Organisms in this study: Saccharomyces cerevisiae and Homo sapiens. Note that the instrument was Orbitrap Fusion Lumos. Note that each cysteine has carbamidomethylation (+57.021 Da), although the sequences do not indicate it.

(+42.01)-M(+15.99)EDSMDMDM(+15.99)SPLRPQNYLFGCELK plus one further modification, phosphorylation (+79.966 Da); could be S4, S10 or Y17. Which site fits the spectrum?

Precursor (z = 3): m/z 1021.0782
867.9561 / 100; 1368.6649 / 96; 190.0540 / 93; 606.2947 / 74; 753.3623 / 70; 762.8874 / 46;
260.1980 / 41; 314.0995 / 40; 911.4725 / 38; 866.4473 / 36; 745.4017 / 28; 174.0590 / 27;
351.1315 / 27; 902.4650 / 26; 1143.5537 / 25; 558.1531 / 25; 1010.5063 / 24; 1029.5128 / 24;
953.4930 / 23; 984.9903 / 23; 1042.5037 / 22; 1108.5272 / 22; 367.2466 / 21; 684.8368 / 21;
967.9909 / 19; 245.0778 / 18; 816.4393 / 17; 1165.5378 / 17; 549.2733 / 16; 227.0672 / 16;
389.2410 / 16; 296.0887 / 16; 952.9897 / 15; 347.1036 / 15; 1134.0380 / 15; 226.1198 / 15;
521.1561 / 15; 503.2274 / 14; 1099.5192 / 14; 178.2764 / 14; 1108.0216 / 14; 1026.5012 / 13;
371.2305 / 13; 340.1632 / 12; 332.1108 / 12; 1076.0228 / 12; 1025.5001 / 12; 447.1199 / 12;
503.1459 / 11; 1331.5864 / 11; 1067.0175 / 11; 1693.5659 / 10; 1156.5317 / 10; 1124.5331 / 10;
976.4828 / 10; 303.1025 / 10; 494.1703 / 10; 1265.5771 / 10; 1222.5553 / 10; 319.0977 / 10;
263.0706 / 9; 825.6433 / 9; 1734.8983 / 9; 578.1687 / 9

The modification sits at S4, so the peptide is (+42.01)-M(+15.99)EDS(+79.97)MDMDM(+15.99)SPLRPQNYLFGCELK. The evidence from y15(2+) at 911.4725, y16(2+) at 984.9903 and y17(2+) at 1042.5037 fits S4 and not S10. Placement on S4 fits y12(2+) at 762.8874, y14(2+) at 867.9561 and y11 at 1368.6649; placement on Y17 does not.

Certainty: good, 95%
Annotation: {"867.9561": "y14(2+)", "1368.6649": "y11", "190.0540": "b1", "606.2947": "y5", "753.3623": "y6", "762.8874": "y12(2+)", "260.1980": "y2", "911.4725": "y15(2+)", "866.4473": "y7", "902.4650": "y15-H2O(2+)", "1143.5537": "y9", "1010.5063": "y17-CH4SO(2+)", "1029.5128": "y8", "953.4930": "y16-CH4SO(2+)+i", "984.9903": "y16(2+)", "1042.5037": "y17(2+)", "1108.5272": "y18(2+)+i", "367.2466": "internal PLR", "684.8368": "y11(2+)", "245.0778": "internal ED", "1165.5378": "y19(2+)", "549.2733": "y4", "227.0672": "internal ED-H2O", "389.2410": "y3", "952.9897": "y16-CH4SO(2+)", "347.1036": "internal GCE", "226.1198": "internal PQ", "503.2274": "internal PQNY", "1099.5192": "y18-NH3(2+)", "1108.0216": "y18(2+)", "371.2305": "y3-H2O", "340.1632": "internal PQN", "1076.0228": "y18-CH4SO(2+)", "503.1459": "b4-H3PO4", "1693.5659": "b13", "1156.5317": "y19-H2O(2+)", "976.4828": "y16-NH3(2+)", "494.1703": "internal FGCE", "1265.5771": "y21-H3PO4(2+)", "1222.5553": "y20-NH3(2+)", "319.0977": "b2", "263.0706": "internal DM(+15.99)", "1734.8983": "y14"}